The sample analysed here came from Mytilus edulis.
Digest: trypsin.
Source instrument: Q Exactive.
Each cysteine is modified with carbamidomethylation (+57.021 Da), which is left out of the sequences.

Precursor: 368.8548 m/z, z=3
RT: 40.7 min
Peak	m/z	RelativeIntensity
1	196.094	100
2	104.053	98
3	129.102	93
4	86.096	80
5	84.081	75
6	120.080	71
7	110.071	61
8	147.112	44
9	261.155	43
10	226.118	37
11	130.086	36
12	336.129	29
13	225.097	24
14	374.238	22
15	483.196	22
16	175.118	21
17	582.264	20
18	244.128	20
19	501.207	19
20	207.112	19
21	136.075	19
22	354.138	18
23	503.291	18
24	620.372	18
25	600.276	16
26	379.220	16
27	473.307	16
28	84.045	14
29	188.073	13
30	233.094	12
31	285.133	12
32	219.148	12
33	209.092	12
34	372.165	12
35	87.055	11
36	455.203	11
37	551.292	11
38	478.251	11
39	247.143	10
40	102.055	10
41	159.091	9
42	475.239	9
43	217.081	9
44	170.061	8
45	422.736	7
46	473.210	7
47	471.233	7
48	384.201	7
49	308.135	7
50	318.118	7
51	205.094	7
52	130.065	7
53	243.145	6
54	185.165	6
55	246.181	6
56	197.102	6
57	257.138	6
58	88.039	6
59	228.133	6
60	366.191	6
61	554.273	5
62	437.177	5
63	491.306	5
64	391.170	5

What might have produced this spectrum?
MESHFVINK [secure, 99%]

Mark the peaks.
* 104.053 = immonium M
* 129.102 = y1-18
* 86.096 = immonium L/I
* 84.081 = immonium K-17
* 120.080 = immonium F
* 110.071 = immonium H
* 147.112 = y1
* 261.155 = y2
* 130.086 = y1-17
* 336.129 = internal ESH-18
* 225.097 = internal SH
* 374.238 = y3
* 244.128 = y2-17
* 501.207 = internal ESHF
* 354.138 = internal ESH
* 620.372 = y5
* 379.220 = y6^2+
* 473.307 = y4
* 84.045 = immonium E-18
* 233.094 = a2
* 285.133 = internal HF
* 219.148 = internal FV-28
* 372.165 = internal SHF
* 87.055 = immonium N
* 478.251 = y8-18^2+
* 247.143 = internal FV
* 102.055 = immonium E
* 217.081 = internal ES
* 422.736 = y7^2+
* 471.233 = internal SHFV
* 384.201 = internal HFV
* 243.145 = y2-18
* 197.102 = internal SH-28
* 257.138 = internal HF-28
* 228.133 = internal IN

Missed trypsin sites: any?
None present.

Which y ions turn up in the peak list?
y1, y2, y3, y4, y5, y6 and y7.

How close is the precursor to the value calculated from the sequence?
Taking 368.8551 as the calculated m/z, the error equals -0.7 ppm.